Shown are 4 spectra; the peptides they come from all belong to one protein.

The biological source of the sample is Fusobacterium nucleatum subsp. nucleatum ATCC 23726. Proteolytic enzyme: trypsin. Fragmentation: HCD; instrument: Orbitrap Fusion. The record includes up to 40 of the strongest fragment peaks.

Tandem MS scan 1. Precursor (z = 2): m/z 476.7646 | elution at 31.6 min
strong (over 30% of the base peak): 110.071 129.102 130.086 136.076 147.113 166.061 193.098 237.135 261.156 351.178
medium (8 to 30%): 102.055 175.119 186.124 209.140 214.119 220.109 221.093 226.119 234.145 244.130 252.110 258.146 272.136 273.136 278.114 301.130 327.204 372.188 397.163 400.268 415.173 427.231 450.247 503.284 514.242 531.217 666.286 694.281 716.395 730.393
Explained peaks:
- 147.11: y1
- 261.16: y2
- 503.28: y4
- 716.40: y6
- 427.23: y7^2
- 237.14: b2
- 351.18: b3
- 450.25: b4
- 129.10: y1-H2O
- 130.09: y1-NH3
- 244.13: y2-NH3
- 372.19: y3-H2O
- 209.14: a2
- 186.12: int. NV-CO
- 214.12: int. NV
- 252.11: int. HN
- 327.20: int. NVL
- 102.06: imm(E)
- 110.07: imm(H)
What it could be:
1. VHNVLENK [99%]

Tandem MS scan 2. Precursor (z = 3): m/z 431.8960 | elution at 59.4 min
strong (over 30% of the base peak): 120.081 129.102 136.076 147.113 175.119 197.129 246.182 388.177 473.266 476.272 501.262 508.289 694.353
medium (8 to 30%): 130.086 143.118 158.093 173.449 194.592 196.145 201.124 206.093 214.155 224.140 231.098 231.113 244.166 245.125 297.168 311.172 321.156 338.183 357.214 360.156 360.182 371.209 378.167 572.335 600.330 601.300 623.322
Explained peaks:
- 175.12: y1
- 338.18: y2
- 508.29: y4
- 623.32: y5
- 694.35: y6
- 388.18: b3
- 194.59: b3^2
- 501.26: b4
- 600.33: b5
- 158.09: y1-NH3
- 321.16: y2-NH3
- 360.18: a3
- 473.27: a4
- 572.34: a5
- 136.08: imm(Y)
What it could be:
1. RAC[Carbamidomethyl]LVADGIYR [99%]

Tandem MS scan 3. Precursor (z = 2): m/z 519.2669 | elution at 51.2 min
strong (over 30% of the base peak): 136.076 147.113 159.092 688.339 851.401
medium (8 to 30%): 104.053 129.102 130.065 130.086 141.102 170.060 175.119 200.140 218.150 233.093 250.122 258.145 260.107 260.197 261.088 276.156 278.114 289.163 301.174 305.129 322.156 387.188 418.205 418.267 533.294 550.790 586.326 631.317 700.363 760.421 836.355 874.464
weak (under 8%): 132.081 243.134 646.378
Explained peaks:
- 147.11: y1
- 260.20: y2
- 418.27: y4
- 533.29: y5
- 646.38: y6
- 760.42: y7
- 874.46: y8
- 278.11: b2
- 129.10: y1-H2O
- 130.09: y1-NH3
- 258.15: y5-H2O^2
- 261.09: b2-NH3
- 250.12: a2
- 387.19: int. LDSA
- 136.08: imm(Y)
What it could be:
1. YNNLDSAIK [99%]
Likely also present: WYGNVENR [z=2] - y1 175.12, y2 289.16, y3 418.21, y5 631.32, y6 688.34, y7 851.40

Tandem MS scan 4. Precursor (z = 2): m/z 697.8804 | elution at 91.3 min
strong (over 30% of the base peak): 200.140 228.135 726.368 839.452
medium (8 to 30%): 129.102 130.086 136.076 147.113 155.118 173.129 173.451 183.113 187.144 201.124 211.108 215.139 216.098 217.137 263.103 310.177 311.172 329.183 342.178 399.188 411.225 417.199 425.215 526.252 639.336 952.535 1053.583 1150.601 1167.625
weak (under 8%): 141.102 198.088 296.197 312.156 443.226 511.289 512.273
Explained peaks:
- 147.11: y1
- 310.18: y2
- 411.23: y3
- 526.25: y4
- 639.34: y5
- 726.37: y6
- 839.45: y7
- 952.54: y8
- 1053.58: y9
- 1167.63: y10
- 228.14: b2
- 342.18: b3
- 443.23: b4
- 129.10: y1-H2O
- 130.09: y1-NH3
- 1150.60: y10-NH3
- 211.11: b2-NH3
- 425.22: b4-H2O
- 200.14: a2
- 173.13: int. IS-CO
- 183.11: int. IS-H2O
- 187.14: int. TI-CO
- 198.09: int. NT-H2O
- 201.12: int. IS
- 215.14: int. TI
- 216.10: int. NT
- 311.17: int. LNT-H2O
- 329.18: int. LNT
- 417.20: int. SIDT
- 136.08: imm(Y)
What it could be:
1. NLNTIISIDTYK [99%]

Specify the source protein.
Dihydropteroate synthase (folP, D5RF44).

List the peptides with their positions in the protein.
YNNLDSAIK (36-44), NLNTIISIDTYK (90-101), VHNVLENK (254-261), RACLVADGIYR (262-272).

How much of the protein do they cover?
40 of its 275 residues (15%).